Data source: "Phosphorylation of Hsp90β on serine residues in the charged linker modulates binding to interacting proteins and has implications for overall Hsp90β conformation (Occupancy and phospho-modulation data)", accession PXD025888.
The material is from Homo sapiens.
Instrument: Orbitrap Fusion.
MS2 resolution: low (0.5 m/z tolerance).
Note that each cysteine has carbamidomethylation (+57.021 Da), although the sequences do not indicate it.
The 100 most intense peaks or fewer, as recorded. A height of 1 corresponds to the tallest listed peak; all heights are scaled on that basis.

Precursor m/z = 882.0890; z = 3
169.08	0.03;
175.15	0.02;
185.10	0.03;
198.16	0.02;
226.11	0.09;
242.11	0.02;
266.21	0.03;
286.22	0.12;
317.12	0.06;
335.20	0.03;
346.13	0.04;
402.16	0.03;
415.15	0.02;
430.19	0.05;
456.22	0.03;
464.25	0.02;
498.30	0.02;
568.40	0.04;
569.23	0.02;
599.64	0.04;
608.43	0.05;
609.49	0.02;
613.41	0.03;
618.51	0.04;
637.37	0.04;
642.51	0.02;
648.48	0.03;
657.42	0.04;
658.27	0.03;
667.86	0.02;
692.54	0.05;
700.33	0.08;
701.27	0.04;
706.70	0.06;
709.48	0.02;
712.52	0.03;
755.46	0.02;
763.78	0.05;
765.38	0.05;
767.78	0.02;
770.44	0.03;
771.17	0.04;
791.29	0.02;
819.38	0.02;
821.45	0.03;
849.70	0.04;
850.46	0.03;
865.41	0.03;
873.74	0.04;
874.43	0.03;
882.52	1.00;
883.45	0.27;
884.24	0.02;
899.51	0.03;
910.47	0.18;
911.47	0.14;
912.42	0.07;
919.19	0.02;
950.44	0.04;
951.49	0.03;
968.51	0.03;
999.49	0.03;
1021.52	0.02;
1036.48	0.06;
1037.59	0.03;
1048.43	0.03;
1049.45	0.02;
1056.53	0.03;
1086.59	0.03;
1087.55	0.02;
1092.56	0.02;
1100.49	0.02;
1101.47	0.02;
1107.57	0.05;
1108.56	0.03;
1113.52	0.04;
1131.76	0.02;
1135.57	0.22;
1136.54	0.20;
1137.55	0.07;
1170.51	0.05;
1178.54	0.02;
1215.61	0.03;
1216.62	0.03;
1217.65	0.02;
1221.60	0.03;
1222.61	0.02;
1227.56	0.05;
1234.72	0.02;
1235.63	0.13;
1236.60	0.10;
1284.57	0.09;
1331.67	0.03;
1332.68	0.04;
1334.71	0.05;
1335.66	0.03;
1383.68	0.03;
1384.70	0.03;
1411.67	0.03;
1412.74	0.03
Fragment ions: 185.10 y1 +R[+10.0083], 286.22 y2 +T, 700.33 y6, 910.47 y8 +PL, 1135.57 y10 +PQ, 1234.72 y11 +V, 1331.67 y12 +P, 266.21 b2 +R[+10.0083]V, 1048.43 b8, 335.20 b3-98, 415.15 b3-18, 464.25 b4-98, 821.45 b7-98, 950.44 b8-98, 1086.59 b9-98, 1215.61 b10-98, 608.43 b10-98(2+), 849.70 parent-98(3+), 701.27 y6 isotope, 951.49 b8-98 isotope, 1049.45 b8 isotope, 1087.55 b9-98 isotope, 1136.54 y10 isotope, 1216.62 b10-98 isotope
Call: R[+10.0083]VS[+79.9663]EVEEEK[+8.0142]EPVPQPLPSDDTR[+10.0083], probability 0.99
Modifications: a heavy SILAC label on R1, phosphorylation on S3, a heavy SILAC label on K9 and a heavy SILAC label on R22
Calculated mass: 2643.2423 Da
Bonds covered: 9 of 21
From protein: U4/U6.U5 tri-snRNP-associated protein 1 (SART1, O43290)
Position in protein: 446-467
Taxon: Homo sapiens
Measured neutral mass: 2643.245 Da
Order not fixed by the main ion series: R1-V2, S3-E8, K9-E10, P13-Q14, P15-L16, P17-D20